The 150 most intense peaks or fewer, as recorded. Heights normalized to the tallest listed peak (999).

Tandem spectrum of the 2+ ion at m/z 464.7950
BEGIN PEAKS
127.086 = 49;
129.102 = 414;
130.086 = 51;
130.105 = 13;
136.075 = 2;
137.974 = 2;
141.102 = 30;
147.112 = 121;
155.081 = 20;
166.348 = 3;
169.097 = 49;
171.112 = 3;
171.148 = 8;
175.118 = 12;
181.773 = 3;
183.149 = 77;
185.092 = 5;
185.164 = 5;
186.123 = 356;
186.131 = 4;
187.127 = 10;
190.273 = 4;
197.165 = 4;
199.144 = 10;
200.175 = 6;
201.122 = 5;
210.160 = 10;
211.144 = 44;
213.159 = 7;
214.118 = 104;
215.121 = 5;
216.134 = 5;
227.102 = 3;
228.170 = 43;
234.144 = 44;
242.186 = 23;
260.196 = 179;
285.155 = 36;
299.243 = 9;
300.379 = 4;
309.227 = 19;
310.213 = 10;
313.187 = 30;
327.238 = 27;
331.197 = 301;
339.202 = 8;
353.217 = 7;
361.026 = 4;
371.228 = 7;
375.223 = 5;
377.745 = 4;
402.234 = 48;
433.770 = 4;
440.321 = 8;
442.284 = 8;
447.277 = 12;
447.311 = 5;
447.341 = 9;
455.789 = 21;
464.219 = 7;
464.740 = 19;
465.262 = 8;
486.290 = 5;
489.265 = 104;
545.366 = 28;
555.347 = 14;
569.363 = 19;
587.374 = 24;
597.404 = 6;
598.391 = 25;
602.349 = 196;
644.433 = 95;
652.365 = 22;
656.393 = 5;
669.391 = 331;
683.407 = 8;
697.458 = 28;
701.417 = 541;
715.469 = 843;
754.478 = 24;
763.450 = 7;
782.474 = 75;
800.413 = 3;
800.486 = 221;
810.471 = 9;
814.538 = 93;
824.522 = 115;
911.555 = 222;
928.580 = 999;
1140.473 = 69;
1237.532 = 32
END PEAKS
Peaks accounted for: 129.102 -> y1-H2O, 130.086 -> y1-NH3, 130.105 -> y1-H2O iso1, 147.112 -> y1, 200.175 -> a2, 210.160 -> b2-H2O, 211.144 -> b2-NH3, 216.134 -> y2-H2O, 228.170 -> b2, 234.144 -> y2, 299.243 -> a3, 309.227 -> b3-H2O, 310.213 -> b3-NH3, 313.187 -> y3-H2O, 327.238 -> b3, 331.197 -> y3, 371.228 -> int. VISA, 402.234 -> y4, 440.321 -> b4, 455.789 -> prec-H2O^2+, 489.265 -> y5, 598.391 -> b6, 602.349 -> y6, 683.407 -> y7-H2O, 701.417 -> y7, 754.478 -> a8, 782.474 -> b8, 800.486 -> y8, 928.580 -> prec
Proposed peptides:
#1 KVVISAPSK [0.99]
Modifications: none
Theoretical neutral mass: 927.5753 Da
Mass error: +0.1 ppm
Matched intensity: 53%
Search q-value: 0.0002
Precursor neutral mass: 927.575 Da
Residues whose order the peaks leave open: none

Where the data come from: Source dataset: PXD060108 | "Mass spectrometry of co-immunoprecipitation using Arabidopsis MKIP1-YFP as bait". Material from Arabidopsis thaliana was analysed. Experimental condition: strain: Col-0; extract: anti-YFP co-immunoprecipitate. The proteins had been digested by trypsin. Instrument of acquisition: Q Exactive. Processing: isotope clusters collapsed and converted to charge 1; other peaks left as measured.